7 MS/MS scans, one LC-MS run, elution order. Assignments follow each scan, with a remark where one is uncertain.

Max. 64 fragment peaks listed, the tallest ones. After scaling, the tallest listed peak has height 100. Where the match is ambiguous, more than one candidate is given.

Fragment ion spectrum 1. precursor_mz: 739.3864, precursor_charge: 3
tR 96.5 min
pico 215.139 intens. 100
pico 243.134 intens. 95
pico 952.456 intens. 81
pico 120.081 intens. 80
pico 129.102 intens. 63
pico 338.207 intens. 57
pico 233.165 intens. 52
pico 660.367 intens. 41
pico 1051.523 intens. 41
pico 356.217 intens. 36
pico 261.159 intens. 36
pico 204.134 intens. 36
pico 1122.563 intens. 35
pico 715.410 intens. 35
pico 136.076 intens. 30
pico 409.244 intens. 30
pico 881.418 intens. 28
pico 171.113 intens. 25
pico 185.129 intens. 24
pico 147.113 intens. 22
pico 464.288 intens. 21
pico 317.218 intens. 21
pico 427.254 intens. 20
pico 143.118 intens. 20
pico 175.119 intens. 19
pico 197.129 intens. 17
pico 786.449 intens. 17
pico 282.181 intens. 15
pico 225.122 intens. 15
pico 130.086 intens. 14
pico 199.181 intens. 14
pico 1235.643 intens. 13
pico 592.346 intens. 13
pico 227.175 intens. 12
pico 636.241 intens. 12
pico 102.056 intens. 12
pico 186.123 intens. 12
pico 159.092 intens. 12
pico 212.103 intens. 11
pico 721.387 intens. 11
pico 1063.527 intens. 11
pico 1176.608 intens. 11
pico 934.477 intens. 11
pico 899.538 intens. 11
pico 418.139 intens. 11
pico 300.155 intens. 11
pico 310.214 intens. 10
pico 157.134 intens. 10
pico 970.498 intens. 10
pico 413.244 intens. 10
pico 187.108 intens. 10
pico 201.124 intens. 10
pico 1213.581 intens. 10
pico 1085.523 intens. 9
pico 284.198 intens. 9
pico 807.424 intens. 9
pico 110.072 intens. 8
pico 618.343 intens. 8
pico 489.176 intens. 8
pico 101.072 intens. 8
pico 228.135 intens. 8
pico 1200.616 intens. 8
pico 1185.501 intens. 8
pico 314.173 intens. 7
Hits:
1. LFIGTAVDGKQDYFPTLSSR as its M+1 isotope (confidence 0.90)
Observed mass: 2215.137 Da (M+1 peak)
Annotated peaks:
175.12  y1
660.37  y6
970.50  y8
1085.52  y9
1213.58  y10
1051.52  y19++
261.16  b2
233.17  a2
101.07  Imm-Q
120.08  Imm-F
136.08  Imm-Y

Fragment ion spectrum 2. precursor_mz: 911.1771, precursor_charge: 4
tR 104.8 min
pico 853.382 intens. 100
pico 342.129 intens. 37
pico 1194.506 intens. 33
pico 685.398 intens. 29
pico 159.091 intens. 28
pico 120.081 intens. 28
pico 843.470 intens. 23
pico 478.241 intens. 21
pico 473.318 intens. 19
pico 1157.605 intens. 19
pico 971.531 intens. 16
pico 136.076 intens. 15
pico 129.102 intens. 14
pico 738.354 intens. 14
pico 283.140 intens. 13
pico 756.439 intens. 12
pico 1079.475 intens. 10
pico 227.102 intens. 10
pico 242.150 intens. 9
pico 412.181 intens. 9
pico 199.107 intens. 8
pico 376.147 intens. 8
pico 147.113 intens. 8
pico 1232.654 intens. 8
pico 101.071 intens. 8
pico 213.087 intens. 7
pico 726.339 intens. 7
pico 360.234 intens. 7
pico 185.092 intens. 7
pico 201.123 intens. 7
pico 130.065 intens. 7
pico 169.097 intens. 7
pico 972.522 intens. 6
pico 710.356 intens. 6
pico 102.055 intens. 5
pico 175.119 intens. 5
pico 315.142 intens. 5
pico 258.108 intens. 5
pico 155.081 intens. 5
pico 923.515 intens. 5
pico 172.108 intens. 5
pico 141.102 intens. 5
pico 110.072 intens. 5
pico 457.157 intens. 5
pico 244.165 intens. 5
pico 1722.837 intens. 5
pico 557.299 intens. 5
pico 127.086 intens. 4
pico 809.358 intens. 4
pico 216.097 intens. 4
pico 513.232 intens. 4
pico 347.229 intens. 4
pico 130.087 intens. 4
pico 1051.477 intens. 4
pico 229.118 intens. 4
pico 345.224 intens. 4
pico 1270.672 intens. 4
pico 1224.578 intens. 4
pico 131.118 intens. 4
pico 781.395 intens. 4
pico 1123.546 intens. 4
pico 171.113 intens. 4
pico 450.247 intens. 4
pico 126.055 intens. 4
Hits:
1. [Carbamidomethyl]-RYTPYDPEDPGQETNVSMSFIWQSAPDIGRK (confidence 0.70)
Observed mass: 3640.679 Da
Annotated peaks:
147.11  y1
360.23  y3
473.32  y4
685.40  y6
756.44  y7
843.47  y8
971.53  y9
1157.61  y10
1270.67  y11
1722.84  y15
478.24  b3
738.35  b5
853.38  b6
1079.48  b8
1194.51  b9
129.10  y1-H2O
130.09  y1-NH3
172.11  y3-NH3++
450.25  a3
710.36  a5
1051.48  a8
127.09  int PG-CO
141.10  int AP-CO
155.08  int PG
169.10  int AP
171.11  int IG
185.09  int DP-CO
199.11  int TP
201.12  int DI-CO
213.09  int DP
216.10  int TN
227.10  int PE
229.12  int DI
258.11  int QE
283.14  int PGQ
315.14  int WQ
342.13  int DPE
376.15  int PYD
412.18  int PGQE
457.16  int DPED
513.23  int PGQET
101.07  Imm-Q
102.06  Imm-E
120.08  Imm-F
136.08  Imm-Y
159.09  Imm-W

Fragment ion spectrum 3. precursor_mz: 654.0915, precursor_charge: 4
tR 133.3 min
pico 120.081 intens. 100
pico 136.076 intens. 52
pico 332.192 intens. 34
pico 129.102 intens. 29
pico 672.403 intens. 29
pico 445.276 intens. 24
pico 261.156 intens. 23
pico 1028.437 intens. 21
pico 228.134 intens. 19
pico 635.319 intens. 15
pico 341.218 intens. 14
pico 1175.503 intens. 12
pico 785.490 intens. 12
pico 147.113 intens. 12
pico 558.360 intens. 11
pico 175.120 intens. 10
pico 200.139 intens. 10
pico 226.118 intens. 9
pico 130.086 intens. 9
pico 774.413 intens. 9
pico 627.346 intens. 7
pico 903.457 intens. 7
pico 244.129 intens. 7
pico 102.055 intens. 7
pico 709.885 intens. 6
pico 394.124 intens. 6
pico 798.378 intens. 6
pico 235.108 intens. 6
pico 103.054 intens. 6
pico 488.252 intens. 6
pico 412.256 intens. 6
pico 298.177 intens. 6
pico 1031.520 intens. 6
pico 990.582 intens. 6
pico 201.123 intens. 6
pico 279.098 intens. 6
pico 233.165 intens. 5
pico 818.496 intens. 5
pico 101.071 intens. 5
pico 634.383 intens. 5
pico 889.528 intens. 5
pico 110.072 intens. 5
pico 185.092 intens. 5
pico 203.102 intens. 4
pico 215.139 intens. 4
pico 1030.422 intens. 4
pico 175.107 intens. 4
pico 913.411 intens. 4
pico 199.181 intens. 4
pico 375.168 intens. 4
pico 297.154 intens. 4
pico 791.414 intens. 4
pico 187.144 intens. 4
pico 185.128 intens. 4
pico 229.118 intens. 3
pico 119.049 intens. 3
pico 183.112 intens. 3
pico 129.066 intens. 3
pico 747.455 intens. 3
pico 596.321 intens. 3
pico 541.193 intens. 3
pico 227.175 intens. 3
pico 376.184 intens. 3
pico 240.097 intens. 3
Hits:
1. DLRELFEQYGAVYEINILRDR as its M+1 isotope (confidence 0.90)
Observed mass: 2612.337 Da (M+1 peak)
Annotated peaks:
175.12  y1
672.40  y5
596.32  y9++
709.89  y12++
791.41  y13++
229.12  b2
627.35  b5
774.41  b6
903.46  b7
1031.52  b8
201.12  a2
228.13  int GAV
341.22  int INI
101.07  Imm-Q
102.06  Imm-E
120.08  Imm-F
136.08  Imm-Y

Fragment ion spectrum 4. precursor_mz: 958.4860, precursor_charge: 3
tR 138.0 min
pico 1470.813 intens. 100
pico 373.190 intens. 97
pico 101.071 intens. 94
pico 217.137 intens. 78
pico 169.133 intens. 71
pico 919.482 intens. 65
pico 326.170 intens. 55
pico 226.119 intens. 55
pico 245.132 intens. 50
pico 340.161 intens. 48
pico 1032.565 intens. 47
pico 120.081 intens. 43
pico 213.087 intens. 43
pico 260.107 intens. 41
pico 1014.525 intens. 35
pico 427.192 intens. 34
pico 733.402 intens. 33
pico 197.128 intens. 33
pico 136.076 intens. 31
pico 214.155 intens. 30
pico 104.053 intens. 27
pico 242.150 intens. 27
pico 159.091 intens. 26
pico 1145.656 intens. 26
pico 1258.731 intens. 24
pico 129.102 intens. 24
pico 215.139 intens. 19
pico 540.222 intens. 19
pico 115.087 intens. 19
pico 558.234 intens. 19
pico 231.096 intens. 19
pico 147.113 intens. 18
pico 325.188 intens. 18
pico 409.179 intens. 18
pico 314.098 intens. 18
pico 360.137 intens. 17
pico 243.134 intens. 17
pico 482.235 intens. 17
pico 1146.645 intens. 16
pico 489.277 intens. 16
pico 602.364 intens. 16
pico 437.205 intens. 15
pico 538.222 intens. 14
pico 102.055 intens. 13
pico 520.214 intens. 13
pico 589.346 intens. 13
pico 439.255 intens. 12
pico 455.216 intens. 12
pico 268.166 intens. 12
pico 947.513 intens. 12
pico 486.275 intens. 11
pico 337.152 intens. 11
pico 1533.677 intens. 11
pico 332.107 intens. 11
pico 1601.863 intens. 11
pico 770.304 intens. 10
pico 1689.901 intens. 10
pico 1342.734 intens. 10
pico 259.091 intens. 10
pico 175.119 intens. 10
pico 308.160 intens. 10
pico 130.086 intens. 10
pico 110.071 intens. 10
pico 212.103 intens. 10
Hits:
1. LMQLTEEPQNSMPDIIIWMIRGEK as its M+1 isotope (confidence 0.99)
Observed mass: 2872.436 Da (M+1 peak)
Annotated peaks:
147.11  y1
489.28  y4
602.36  y5
733.40  y6
919.48  y7
1032.57  y8
1145.66  y9
1258.73  y10
1470.81  y12
1601.86  y13
1014.53  y17++
245.13  b2
373.19  b3
486.28  b4
129.10  y1-H2O
130.09  y1-NH3
217.14  a2
326.17  int PDI
340.16  int PQN
360.14  int TEE
427.19  int PQNS
439.26  int PDII
558.23  int PQNSM
101.07  Imm-Q
102.06  Imm-E
104.05  Imm-M
159.09  Imm-W

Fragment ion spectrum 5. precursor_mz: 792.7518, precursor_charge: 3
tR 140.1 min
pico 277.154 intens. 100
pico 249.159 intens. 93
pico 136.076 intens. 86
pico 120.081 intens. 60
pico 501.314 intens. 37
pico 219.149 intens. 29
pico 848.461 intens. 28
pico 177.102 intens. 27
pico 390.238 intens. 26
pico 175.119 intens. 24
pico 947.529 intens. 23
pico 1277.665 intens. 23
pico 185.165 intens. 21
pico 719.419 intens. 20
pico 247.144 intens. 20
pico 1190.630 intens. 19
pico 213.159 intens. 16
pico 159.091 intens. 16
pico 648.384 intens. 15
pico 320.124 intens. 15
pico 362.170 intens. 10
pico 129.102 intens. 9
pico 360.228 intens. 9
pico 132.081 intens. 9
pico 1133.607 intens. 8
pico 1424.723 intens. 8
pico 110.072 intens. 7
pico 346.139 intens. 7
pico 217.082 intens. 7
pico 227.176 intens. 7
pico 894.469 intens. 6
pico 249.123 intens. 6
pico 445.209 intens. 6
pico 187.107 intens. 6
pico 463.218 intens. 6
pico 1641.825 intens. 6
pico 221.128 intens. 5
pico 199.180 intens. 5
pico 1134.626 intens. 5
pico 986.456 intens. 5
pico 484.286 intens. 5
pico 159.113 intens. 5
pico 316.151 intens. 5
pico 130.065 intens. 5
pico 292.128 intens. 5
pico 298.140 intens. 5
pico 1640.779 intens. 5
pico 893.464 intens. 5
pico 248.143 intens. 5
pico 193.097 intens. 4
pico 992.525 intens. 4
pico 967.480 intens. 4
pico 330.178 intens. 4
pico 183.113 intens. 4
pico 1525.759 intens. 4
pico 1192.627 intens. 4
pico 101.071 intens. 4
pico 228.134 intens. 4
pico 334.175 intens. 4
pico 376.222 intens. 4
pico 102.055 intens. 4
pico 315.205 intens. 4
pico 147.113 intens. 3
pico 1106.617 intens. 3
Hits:
1. YLLVFVDTFSGWVEAFPTKR as its M+1 isotope (confidence 0.99)
Observed mass: 2375.234 Da (M+1 peak)
Annotated peaks:
175.12  y1
501.31  y4
648.38  y5
719.42  y6
848.46  y7
947.53  y8
1133.61  y9
1190.63  y10
1277.67  y11
1424.72  y12
277.15  b2
390.24  b3
484.29  y4-NH3
249.16  a2
185.17  int LV-CO
199.18  int LL-CO
213.16  int LV
217.08  int DT
219.15  int VF-CO
221.13  int TF-CO
227.18  int LL
247.14  int VF
249.12  int TF
292.13  int FSG
298.14  int VDT-H2O
316.15  int VDT
360.23  int LVF
362.17  int FVD
445.21  int EAFP
463.22  int FVDT
102.06  Imm-E
120.08  Imm-F
136.08  Imm-Y
159.09  Imm-W

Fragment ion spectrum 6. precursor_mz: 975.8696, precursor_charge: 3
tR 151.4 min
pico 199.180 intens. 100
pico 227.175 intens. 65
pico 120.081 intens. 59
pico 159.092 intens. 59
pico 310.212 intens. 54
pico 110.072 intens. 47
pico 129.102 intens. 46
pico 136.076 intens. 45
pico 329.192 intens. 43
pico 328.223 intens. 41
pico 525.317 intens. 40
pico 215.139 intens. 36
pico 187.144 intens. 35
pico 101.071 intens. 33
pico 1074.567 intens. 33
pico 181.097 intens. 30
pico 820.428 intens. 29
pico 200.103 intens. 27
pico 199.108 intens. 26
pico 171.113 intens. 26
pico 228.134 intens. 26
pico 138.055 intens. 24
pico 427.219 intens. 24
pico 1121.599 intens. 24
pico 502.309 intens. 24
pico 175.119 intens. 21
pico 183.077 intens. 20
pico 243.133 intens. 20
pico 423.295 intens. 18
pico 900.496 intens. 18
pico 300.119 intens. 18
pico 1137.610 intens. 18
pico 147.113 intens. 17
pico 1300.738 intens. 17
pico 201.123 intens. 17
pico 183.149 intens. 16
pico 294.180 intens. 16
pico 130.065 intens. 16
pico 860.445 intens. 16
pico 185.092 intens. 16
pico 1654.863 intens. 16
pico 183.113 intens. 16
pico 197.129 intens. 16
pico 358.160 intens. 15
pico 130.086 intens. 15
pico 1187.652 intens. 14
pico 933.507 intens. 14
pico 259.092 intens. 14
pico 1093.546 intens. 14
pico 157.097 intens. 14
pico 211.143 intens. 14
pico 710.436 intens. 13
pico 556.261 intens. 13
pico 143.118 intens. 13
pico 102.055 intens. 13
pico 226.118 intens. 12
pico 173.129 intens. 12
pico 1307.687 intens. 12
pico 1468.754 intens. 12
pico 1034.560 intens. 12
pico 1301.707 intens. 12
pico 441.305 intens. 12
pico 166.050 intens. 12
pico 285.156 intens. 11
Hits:
1. LLPTLDELLASSSHFLLGTWLDQARK as its M+1 isotope (confidence 0.55)
Observed mass: 2924.587 Da (M+1 peak)
Annotated peaks:
147.11  y1
502.31  y4
1074.57  y9
1187.65  y10
1300.74  y11
227.18  b2
129.10  y1-H2O
130.09  y1-NH3
1654.86  y14-NH3
199.18  a2
358.16  int LDE
427.22  int PTLD
556.26  int PTLDE
101.07  Imm-Q
102.06  Imm-E
110.07  Imm-H
120.08  Imm-F
159.09  Imm-W

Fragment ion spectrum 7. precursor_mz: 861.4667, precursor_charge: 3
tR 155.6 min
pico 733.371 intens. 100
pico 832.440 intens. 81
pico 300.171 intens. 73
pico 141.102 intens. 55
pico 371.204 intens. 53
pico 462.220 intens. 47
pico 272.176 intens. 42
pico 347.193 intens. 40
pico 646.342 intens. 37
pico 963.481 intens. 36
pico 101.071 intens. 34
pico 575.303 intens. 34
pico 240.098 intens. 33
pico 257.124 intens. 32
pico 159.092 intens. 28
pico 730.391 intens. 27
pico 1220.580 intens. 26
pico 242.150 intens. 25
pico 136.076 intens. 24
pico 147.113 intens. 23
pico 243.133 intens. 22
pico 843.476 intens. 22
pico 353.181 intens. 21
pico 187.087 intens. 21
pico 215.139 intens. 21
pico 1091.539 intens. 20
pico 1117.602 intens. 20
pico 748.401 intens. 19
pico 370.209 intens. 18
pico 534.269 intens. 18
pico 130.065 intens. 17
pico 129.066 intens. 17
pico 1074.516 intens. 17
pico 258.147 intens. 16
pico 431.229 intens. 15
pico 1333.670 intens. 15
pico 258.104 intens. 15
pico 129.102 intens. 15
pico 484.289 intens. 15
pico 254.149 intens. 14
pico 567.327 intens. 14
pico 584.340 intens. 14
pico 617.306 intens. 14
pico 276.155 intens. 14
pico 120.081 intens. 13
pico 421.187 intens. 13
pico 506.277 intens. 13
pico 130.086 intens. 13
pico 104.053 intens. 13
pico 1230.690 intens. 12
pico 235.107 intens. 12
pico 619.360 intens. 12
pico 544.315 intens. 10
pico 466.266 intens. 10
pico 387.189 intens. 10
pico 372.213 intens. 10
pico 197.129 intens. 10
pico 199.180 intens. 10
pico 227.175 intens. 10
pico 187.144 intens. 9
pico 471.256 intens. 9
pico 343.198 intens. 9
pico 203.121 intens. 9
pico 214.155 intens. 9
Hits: no confident match
Observed mass: 2581.378 Da

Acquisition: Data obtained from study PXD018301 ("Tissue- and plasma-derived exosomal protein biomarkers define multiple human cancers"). The study covers Homo sapiens and Mus musculus. Experimental condition: strain: Pan02 (pancreatic cancer cell line); material: exosomes from cell culture supernatant; extract: sequential ultracentrifugation, tryptic digest. The proteins were cleaved with trypsin. The technique used to fragment the peptides was HCD.